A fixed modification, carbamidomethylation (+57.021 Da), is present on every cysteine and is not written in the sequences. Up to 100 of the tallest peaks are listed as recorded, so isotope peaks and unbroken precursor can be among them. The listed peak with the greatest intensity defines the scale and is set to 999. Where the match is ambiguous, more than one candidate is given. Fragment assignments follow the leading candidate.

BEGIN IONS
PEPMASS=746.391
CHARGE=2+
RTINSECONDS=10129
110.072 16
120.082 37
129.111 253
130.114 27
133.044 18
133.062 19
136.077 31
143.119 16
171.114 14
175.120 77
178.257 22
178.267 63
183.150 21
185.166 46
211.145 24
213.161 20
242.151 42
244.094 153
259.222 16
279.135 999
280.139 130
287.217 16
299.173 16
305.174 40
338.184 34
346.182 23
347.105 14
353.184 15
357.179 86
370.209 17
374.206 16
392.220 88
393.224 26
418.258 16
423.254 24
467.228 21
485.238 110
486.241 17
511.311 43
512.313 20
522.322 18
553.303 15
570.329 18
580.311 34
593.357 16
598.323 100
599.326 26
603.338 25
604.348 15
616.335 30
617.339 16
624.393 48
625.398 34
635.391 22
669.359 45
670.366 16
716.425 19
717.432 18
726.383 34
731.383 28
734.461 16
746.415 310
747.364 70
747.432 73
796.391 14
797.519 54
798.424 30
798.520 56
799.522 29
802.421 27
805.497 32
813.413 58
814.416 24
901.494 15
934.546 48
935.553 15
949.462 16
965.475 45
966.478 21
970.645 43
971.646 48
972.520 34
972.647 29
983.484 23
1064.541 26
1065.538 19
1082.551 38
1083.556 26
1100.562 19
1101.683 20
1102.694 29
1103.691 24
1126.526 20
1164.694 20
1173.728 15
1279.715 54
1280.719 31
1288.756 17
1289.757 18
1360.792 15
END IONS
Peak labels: 279.135 -> y(2) +PY; 392.220 -> y(3) +L; 244.094 -> b(2) +DQ; 357.179 -> b(3) +I; 485.238 -> b(4) +Q; 598.323 -> b(5) +I; 669.359 -> b(6) +A; 726.383 -> b(7) +G; 813.413 -> b(8) +S; 1100.562 -> b(11) +STV; 467.228 -> b(4)-H2O; 580.311 -> b(5)-H2O; 796.391 -> b(8)-NH3; 983.484 -> b(10)-H2O; 1082.551 -> b(11)-H2O; 570.329 -> a(5); 183.150 -> int(LP-CO); 185.166 -> int(VL-CO); 211.145 -> int(LP); 213.161 -> int(VL); 242.151 -> int(QI); 370.209 -> int(QIQ); 136.077 -> Y immonium; 280.139 -> y(2) M+1; 393.224 -> y(3) M+1; 486.241 -> b(4) M+1; 599.326 -> b(5) M+1; 670.366 -> b(6) M+1; 814.416 -> b(8) M+1; 1083.556 -> b(11)-H2O M+1
Proposed peptide: DQIQIAGSSTVLPY
Probability correct: 99%
Other possibilities: n/a
Modifications: none | Elemental formula: C66H106N16O23 | Explained intensity: 48% | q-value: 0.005 | Protein match: Phosphate ABC transporter, substrate-binding protein (pstS, Q2KCV8) | Peptide ends: one end was not made by the enzyme | Order taken from the database: D1-Q2, S9-V11, P13-Y14

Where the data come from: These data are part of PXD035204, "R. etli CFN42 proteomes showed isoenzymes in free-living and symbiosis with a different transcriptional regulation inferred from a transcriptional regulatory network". Source species: Rhizobium etli CFN 42. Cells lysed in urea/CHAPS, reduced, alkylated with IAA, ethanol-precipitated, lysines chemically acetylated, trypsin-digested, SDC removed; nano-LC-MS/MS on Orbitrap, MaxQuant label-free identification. Experimental condition: strain: CFN42; material: bacteroids from root nodules; setting: symbiosis with Phaseolus vulgaris; time: 18 days post-inoculation. The digest was prepared with trypsin. Fragmentation by HCD; spectra measured on LTQ.